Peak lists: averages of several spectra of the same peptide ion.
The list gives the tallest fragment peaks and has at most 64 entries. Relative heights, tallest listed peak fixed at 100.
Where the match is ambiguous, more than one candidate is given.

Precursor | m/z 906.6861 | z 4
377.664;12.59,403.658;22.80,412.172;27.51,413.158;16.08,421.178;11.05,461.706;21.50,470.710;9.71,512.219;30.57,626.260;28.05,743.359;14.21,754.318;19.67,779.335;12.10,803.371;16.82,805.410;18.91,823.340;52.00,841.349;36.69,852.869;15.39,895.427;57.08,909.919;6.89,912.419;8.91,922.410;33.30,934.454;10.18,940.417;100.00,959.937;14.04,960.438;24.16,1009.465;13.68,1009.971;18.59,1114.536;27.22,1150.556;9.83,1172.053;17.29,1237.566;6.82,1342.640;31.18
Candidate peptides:
* HGSMVNQSVPLMDPIVTLFGSVHENMPQAGGSMR: highly likely, 90%
PTMs: none; Formula: C154H247N45O48S4
Marked peaks:
377.664 b7(2+)
412.172 b8-H2O(2+)
413.158 b4
421.178 b8(2+)
461.706 b9-H2O(2+)
470.710 b9(2+)
512.219 b5
626.260 b6
743.359 y21(3+)
754.318 b7
779.335 y15(2+)
803.371 y8
823.340 b8-H2O
841.349 b8
852.869 y16(2+)
895.427 y25(3+)
912.419 a9
922.410 b9-H2O
940.417 b9
959.937 y18(2+)
960.438 y18(2+) M+1
1009.465 y19(2+)
1009.971 y19(2+) M+1
1114.536 y21(2+)
1150.556 b11
1172.053 y22(2+)
1237.566 y23(2+)
1342.640 y25(2+)

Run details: The sample was prepared from Zea mays. Frag. method: CID.